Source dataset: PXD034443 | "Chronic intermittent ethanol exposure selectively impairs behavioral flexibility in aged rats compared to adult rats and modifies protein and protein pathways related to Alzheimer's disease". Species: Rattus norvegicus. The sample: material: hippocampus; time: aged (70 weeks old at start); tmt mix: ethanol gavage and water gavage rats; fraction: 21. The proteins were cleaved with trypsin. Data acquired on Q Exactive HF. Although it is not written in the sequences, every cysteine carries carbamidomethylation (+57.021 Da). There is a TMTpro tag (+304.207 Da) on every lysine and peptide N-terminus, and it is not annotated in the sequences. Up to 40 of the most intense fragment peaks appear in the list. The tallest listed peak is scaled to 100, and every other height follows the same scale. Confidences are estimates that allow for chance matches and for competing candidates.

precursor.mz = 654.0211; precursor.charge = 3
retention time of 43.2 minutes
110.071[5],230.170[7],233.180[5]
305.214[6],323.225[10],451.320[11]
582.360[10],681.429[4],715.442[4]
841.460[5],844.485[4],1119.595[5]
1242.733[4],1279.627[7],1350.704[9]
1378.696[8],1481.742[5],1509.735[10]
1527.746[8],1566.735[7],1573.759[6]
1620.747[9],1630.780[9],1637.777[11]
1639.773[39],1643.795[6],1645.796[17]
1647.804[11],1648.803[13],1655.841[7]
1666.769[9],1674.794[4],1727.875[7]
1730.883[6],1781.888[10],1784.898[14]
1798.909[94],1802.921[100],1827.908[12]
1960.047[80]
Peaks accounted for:
* 451.320 = y1 +K
* 582.360 = y2 +M
* 681.429 = y3 +V
* 841.460 = y4 +C
* 1119.595 = b7
* 1279.627 = b8 +C
* 1378.696 = b9 +V
* 1509.735 = b10 +M
* 715.442 = b4-NH3
* 844.485 = b5-NH3
* 1350.704 = a9
* 1481.742 = a10
* 1960.047 = prec
* 305.214 = tag ion
Leading candidate: ASLREEECVMK [likely]